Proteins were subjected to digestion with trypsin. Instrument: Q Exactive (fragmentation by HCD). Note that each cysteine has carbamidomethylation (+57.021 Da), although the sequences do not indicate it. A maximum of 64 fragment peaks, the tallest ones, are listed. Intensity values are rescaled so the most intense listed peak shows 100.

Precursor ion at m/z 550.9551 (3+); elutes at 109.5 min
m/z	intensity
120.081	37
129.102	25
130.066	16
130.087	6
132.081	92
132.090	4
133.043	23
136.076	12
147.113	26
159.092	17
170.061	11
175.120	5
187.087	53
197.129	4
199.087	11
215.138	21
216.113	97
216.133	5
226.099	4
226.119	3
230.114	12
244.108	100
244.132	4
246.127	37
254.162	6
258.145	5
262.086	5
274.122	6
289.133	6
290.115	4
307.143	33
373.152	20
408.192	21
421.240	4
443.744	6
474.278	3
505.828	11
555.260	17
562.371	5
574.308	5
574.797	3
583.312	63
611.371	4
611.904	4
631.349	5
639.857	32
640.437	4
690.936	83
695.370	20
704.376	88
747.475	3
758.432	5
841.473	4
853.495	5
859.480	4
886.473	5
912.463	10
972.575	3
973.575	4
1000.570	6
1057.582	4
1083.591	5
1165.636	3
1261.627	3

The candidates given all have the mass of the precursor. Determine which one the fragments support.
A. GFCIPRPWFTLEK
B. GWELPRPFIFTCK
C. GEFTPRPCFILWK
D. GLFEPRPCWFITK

Pick B, GWELPRPFIFTCK.

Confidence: 0.99
Annotated peaks: 244.108 (b2+) | 216.113 (a2+) | 704.376 (y11++) | 583.312 (y9++) | 120.081 (F immonium) | 307.143 (y2+) | 639.857 (y10++) | 147.113 (y1+) | 129.102 (y1-H2O+) | 133.043 (C(cam) immonium) | 408.192 (y3+) | 695.370 (y11-H2O++) | 373.152 (b3+) | 159.092 (W immonium) | 555.260 (y4+) | 912.463 (y7+) | 130.087 (y1-NH3+) | 289.133 (y2-H2O+) | 254.162 (internal PR) | 574.308 (y9-H2O++) | 262.086 (internal TC) | 631.349 (y10-NH3++) | 758.432 (internal PRPFIF) | 290.115 (y2-NH3+) | 611.371 (internal PRPFI) | 226.099 (b2-H2O+) | 574.797 (y9-NH3++)